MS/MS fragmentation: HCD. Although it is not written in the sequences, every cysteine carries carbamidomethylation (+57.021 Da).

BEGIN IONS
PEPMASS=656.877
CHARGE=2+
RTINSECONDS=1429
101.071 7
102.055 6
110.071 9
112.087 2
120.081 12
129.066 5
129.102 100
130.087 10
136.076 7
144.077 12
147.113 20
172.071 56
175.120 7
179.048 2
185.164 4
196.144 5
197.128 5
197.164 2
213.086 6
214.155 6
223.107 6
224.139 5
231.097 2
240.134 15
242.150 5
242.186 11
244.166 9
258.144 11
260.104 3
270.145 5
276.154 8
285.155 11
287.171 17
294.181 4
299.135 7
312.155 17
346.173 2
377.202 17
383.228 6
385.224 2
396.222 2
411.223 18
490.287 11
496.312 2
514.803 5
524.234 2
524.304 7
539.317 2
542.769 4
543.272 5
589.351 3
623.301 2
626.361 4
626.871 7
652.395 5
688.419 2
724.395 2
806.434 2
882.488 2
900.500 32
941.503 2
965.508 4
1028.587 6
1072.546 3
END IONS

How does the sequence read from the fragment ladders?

The precursor, m/z 656.877 with charge state 2+, has neutral mass 1311.739 Da.

The y-ion series, read from the C-terminus, with a start of 19.018 (water plus a proton):
y1 147.113: +128.095 = K
y2 276.154: +129.041 = E
y3 377.202: +101.048 = T
y4 490.287: +113.085 = L/I
y5 589.351: +99.064 = V
y6 688.419: +99.068 = V
y8 900.500: +212.081 = a gap (could be D + P, in either order)
y9 1028.587: +128.087 = K
MH+ minus the last y ion: 284.16 = a gap (could be Q + R, in either order)

We read the b series from the N-terminus, starting from a proton (1.007):
b ion 172.071: +171.064 = a gap (could be G + N, in either order)
b ion 285.155: +113.084 = L/I
b ion 724.395: +439.240 = unidentified residues

Reading, N- to C-terminus: {171.064}LK{212.081}VVLTEK (unresolved stretches are given as masses). Any L could be I.

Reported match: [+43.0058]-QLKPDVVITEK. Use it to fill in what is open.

171.064 Da is [+43.0058]-Q, whose residues add up to 171.064.
212.081 Da is PD, whose residues add up to 212.080.
Calculated mass 1311.740 Da; observed 1311.739 Da.

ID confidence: confident
Fragment annotation: [(101.07, "imm(Q)"), (102.06, "imm(E)"), (129.10, "y1-H2O"), (130.09, "y1-NH3"), (144.08, "a1"), (147.11, "y1"), (172.07, "b1"), (258.14, "y2-H2O"), (276.15, "y2"), (285.16, "b2"), (312.16, "PDV internal"), (377.20, "y3"), (396.22, "b3-NH3"), (411.22, "PDVV internal"), (490.29, "y4"), (514.80, "y9(2+)"), (524.30, "PDVVI internal"), (589.35, "y5"), (688.42, "y6"), (724.40, "b6"), (806.43, "b7-NH3"), (882.49, "y8-H2O"), (900.50, "y8"), (1028.59, "y9")]